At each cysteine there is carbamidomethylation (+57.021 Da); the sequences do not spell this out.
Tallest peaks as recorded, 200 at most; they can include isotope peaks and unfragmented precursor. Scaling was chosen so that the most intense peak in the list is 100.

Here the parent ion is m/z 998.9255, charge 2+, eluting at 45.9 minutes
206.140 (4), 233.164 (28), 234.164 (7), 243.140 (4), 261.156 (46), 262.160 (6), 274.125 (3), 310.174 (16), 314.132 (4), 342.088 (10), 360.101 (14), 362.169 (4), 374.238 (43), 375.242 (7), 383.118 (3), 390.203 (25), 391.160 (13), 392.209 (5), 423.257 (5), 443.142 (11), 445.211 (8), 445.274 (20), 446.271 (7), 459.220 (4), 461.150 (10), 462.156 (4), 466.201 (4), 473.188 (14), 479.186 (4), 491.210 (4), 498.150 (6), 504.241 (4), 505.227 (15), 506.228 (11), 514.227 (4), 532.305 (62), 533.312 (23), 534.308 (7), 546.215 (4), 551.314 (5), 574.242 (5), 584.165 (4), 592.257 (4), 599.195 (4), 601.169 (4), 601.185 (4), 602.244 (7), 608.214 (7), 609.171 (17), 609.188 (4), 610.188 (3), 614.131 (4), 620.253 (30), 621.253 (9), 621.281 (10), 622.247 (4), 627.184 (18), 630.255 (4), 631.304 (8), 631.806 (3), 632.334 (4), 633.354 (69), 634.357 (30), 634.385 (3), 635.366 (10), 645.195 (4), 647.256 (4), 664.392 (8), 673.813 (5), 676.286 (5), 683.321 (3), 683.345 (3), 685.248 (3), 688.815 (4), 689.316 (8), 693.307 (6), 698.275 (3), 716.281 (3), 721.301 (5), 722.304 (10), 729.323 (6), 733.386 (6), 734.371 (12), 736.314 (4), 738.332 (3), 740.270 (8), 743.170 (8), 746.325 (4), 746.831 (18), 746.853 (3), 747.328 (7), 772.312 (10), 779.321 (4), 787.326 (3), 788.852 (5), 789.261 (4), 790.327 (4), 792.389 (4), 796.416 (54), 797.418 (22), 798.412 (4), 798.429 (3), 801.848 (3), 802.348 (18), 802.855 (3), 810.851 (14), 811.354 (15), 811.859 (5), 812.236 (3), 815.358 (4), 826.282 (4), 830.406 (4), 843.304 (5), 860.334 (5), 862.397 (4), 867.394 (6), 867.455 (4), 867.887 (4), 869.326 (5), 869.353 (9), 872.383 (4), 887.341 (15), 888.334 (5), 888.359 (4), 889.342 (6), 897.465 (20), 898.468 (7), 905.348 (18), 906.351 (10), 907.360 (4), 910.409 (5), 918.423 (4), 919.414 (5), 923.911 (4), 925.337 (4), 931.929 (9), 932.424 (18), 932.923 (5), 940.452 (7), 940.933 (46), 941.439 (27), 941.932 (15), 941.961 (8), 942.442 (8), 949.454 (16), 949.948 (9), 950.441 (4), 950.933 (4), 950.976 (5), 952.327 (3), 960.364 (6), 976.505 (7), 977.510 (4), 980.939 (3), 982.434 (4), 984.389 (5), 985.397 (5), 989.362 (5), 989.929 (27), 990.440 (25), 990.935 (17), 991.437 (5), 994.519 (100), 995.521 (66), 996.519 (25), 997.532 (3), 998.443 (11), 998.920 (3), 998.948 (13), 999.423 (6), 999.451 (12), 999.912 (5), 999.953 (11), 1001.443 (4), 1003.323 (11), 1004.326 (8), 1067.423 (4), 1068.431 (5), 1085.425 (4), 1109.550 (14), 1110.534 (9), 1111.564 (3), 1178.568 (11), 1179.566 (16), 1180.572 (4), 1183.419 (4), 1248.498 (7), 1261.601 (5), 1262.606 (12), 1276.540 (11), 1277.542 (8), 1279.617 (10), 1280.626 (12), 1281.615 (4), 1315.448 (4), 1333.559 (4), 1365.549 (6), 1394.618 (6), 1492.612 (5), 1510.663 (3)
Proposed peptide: FLEDDTS[+79.9663]DPTYTSALGGK
Est. probability: 99%
Modified residues: phosphorylation on S7 | Error: +0.7 ppm | Source protein: Ephrin type-B receptor 2 (EPHB2, P29323) | Organism: Homo sapiens | Precursor neutral mass: 1995.836 Da | Order taken from the database: F1-L2, L15-K18
Fragment ions:
994.519: y10
633.354: y7
995.521: y10 13C
532.305: y6
796.416: y8
261.156: b2
374.238: y4
634.357: y7 13C
620.253: b5
233.164: a2
390.203: b3
996.519: y10 13C2
533.312: y6 13C
797.418: y8 13C
445.274: y5
897.465: y9
905.348: b8-H3PO4
1179.566: y12-H3PO4 13C
505.227: b4
473.188: LEDD internal
360.101: EDD internal
1109.550: y11
1280.626: y13-H3PO4 13C
1276.540: y12
1178.568: y12-H3PO4
1003.323: b8
635.366: y7 13C2
461.150: EDDT internal
906.351: b8-H3PO4 13C
1279.617: y13-H3PO4
621.281: PTYTSA internal
621.253: b5 13C
1004.326: b8 13C
1277.542: y12 13C
234.164: a2 13C
602.244: b5-H2O
976.505: y10-H2O
898.468: y9 13C
375.242: y4 13C
999.423: p²⁺ 13C
262.160: b2 13C
693.307: a6
721.301: b6
1492.612: y14
860.334: y16-NH3²⁺
462.156: EDDT internal 13C
592.257: a5
977.510: y10-H2O 13C
907.360: b8-H3PO4 13C2
1183.419: b10-H2O
314.132: DPT internal
1180.572: y12-H3PO4 13C2
630.255: y12-NH3²⁺
790.327: b7-H3PO4
362.169: PTY internal
998.920: p²⁺

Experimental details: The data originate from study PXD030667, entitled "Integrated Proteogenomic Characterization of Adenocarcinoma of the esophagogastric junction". Organism(s): Homo sapiens. Proteogenomic study of adenocarcinoma of the esophagogastric junction (AEG), profiling the proteome and phosphoproteome of tumor tissues and paired normal adjacent tissues from 103 untreated patients. Tumor versus normal differences and proteomic subtypes of tumors were examined. Enzymatic digestion was performed using trypsin. Data were collected on autoflex.